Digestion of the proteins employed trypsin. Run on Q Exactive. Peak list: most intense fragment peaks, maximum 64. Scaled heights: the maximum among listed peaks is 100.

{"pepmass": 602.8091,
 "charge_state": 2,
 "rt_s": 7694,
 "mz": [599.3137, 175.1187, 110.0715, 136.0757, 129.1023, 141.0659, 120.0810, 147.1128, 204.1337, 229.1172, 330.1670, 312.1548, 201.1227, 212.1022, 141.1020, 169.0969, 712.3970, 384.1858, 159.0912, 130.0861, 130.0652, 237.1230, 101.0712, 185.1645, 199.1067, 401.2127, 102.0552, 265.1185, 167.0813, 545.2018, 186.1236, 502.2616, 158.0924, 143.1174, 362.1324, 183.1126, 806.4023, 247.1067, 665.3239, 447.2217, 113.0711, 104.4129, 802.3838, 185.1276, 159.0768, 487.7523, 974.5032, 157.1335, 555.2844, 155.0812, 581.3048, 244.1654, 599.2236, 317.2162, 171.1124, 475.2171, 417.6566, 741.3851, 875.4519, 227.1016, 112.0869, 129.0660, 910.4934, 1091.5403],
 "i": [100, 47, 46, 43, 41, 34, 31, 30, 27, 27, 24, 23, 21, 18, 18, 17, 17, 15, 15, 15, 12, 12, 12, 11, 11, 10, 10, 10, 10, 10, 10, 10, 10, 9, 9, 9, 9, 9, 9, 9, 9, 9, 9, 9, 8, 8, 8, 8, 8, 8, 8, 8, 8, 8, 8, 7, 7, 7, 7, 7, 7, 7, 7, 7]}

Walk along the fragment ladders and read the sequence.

For precursor m/z 602.8091 and charge 2+: neutral mass 1203.604 Da.

Series: y; read from: C-terminus; start: water plus a proton (19.018):
y1 175.1187: +156.1009 = R
y3 401.2127: +226.0940 = a mass that would fit E + P
y4 502.2616: +101.0489 = T
y5 599.3137: +97.0521 = P
y6 712.3970: +113.0833 = L/I
y7 875.4519: +163.0549 = Y
y9 1091.5403: +216.0884 = a mass that would fit D + T, or E + S
Between the last y ion and the whole peptide (MH+): 113.07 = L/I

b series, reading in from the N-terminus, initial value a proton (1.007):
b2 229.1172: +228.1099 = a mass that would fit D + L/I, or E + V, or M + P
b3 330.1670: +101.0498 = T

Joining the ladders at b 229.1172 and y 1091.5403: 115.04 = D

What the steps support is LDTYLPT{226.0940}R; they leave the rest open. I and L are not distinguished.

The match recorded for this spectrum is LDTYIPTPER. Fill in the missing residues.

PE weighs 226.095, for the gap of 226.0940.
Calculated mass 1203.614 Da; observed 1203.604 Da.

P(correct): 90%
Ion assignments: 599.3137: y5+, 175.1187: y1+, 136.0757: Y immonium, 229.1172: b2+, 330.1670: b3+, 312.1548: b3-H2O+, 201.1227: a2+, 712.3970: y6+, 384.1858: y3-NH3+, 401.2127: y3+, 102.0552: E immonium, 502.2616: y4+, 158.0924: y1-NH3+, 581.3048: y5-H2O+, 475.2171: b4-H2O+, 875.4519: y7+, 112.0869: R-NH3 immonium, 1091.5403: y9+